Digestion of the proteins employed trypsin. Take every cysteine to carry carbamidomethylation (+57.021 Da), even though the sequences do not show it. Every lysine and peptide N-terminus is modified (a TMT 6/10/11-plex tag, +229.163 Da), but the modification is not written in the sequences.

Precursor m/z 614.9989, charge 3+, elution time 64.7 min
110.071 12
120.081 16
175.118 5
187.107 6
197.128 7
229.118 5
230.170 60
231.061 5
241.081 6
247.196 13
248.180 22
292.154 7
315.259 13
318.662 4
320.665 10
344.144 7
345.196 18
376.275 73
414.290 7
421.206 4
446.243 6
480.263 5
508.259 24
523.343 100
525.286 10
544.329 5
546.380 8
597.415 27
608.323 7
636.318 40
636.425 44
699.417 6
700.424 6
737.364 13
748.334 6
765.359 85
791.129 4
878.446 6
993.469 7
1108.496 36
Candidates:
1) DYQEIDDVLFK [99%]
PTMs: only the fixed ones | Calculated mass: 1841.9817 Da | Error: -3.7 ppm | Matched intensity: 75% | Backbone bonds with an ion: 10 of 10 | Residues whose order the peaks leave open: none
Peaks accounted for: [(120.081, "Imm-F"), (229.118, "internal-ID"), (230.170, "intact tag"), (231.061, "internal-DD"), (344.144, "internal-IDD"), (345.196, "b1"), (376.275, "y1"), (480.263, "a2"), (508.259, "b2"), (523.343, "y2"), (608.323, "a3"), (636.318, "b3"), (636.425, "y3"), (737.364, "a4"), (748.334, "b4-NH3"), (765.359, "b4"), (878.446, "b5"), (993.469, "b6"), (1108.496, "b7")]